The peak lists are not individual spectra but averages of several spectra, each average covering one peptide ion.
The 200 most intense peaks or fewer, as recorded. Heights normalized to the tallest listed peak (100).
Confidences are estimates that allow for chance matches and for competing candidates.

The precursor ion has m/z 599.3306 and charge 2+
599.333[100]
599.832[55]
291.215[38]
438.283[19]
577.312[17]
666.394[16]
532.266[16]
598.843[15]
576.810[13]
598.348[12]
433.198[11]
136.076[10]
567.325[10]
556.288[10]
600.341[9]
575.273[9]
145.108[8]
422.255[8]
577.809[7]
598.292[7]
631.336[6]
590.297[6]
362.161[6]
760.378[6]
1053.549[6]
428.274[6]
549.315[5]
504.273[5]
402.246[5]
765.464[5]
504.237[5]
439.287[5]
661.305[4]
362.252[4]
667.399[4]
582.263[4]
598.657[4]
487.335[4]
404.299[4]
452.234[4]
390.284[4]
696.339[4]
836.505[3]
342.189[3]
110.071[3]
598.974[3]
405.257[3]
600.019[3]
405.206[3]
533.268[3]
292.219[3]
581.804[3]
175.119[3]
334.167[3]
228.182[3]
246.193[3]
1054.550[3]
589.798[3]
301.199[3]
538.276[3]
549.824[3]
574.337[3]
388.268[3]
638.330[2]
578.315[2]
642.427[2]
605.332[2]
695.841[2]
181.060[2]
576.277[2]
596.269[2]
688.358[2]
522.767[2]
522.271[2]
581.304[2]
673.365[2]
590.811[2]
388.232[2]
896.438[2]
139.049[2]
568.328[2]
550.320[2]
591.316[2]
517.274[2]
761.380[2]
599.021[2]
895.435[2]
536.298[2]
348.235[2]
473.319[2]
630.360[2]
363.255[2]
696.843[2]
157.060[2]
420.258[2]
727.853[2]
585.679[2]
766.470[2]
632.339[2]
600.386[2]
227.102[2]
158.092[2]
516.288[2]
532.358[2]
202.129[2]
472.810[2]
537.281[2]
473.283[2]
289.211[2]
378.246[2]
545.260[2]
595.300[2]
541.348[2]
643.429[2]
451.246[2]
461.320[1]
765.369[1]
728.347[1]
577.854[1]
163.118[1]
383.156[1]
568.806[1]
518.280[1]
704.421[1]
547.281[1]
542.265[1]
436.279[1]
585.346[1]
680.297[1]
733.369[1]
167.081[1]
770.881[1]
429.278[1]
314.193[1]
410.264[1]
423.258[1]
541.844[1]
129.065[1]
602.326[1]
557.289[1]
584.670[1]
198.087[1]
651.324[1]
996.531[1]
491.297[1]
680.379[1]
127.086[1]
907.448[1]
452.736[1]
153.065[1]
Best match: [iTRAQ4plex]-GC[Carbamidomethyl]AVVEFK[iTRAQ4plex]
Estimated probability: 0.99
Mods: an iTRAQ 4-plex tag on the N-terminus, carbamidomethylation on C2 and an iTRAQ 4-plex tag on K8
Share of listed intensity explained: 51%
Cleavages seen: 7 of 7
Order taken from the database: none
Peak assignments: whole tag (145.11), b1 (202.13), y1 (291.22), y1 isotope (292.22), a2 (334.17), b2 (362.16), a3 (405.21), b3 (433.20), y2 (438.28), y2 isotope (439.29), a4 (504.27), b4 (532.27), b4 isotope (533.27), y3-H2O (549.32), y3-H2O isotope (550.32), y3 (567.33), y3 isotope (568.33), precursor-NH3++ (590.81), precursor-NH3++ isotope (591.32), precursor++ (599.33), precursor++ isotope (599.83), precursor++ 2nd isotope (600.34), b5 (631.34), b5 isotope (632.34), y4 (666.39), y4 isotope (667.40), b6 (760.38), b6 isotope (761.38), y5 (765.46), y5 isotope (766.47), y6 (836.51), b7 (907.45), y7 (996.53)

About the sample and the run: The sample under study is from Plasmodium falciparum. Peptide fragmentation: HCD.